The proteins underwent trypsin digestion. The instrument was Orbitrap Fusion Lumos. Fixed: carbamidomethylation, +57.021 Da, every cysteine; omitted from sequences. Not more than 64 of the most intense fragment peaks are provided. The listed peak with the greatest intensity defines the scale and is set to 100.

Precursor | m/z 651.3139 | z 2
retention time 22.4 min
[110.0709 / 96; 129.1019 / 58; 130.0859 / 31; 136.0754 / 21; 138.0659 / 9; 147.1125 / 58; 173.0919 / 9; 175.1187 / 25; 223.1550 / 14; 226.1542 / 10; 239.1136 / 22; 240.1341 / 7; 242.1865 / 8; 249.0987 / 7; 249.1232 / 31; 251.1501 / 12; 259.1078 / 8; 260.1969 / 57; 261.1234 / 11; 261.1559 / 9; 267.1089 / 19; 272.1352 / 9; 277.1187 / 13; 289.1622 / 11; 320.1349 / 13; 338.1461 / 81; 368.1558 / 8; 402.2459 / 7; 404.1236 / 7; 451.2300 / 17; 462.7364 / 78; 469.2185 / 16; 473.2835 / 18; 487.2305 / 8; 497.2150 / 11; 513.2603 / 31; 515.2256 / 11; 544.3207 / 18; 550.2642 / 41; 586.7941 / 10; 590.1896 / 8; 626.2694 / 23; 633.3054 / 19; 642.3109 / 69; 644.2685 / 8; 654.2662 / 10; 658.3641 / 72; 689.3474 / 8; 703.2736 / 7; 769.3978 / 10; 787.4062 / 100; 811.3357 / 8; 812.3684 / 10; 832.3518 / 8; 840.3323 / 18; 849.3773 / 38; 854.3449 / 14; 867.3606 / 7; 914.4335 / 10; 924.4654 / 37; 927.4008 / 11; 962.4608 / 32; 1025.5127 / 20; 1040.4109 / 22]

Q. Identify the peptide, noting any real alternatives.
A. EFTHENAAINR [firm]

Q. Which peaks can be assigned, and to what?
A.
m/z 110.0709: immonium H
m/z 175.1187: y1+
m/z 239.1136: internal TH
m/z 249.0987: internal HE-H2O
m/z 249.1232: a2+
m/z 259.1078: b2-H2O+
m/z 267.1089: internal HE
m/z 272.1352: y2-NH3+
m/z 277.1187: b2+
m/z 289.1622: y2+
m/z 368.1558: internal THE
m/z 402.2459: y3+
m/z 462.7364: y8++
m/z 473.2835: y4+
m/z 487.2305: a4+
m/z 497.2150: b4-H2O+
m/z 513.2603: y9++
m/z 515.2256: b4+
m/z 544.3207: y5+
m/z 586.7941: y10++
m/z 642.3109: prec-H2O++
m/z 644.2685: b5+
m/z 658.3641: y6+
m/z 769.3978: y7-H2O+
m/z 787.4062: y7+
m/z 811.3357: b7-H2O+
m/z 924.4654: y8+
m/z 1025.5127: y9+
Further peaks fit a co-eluting peptide: AEHICNEADLK (2+, m/z 650.30): y1+ 147.1125, y2+ 260.1969, b3+ 338.1461, b4+ 451.2300, y6+ 689.3474, y7+ 849.3773, b7+ 854.3449, y8+ 962.4608, b9+ 1040.4109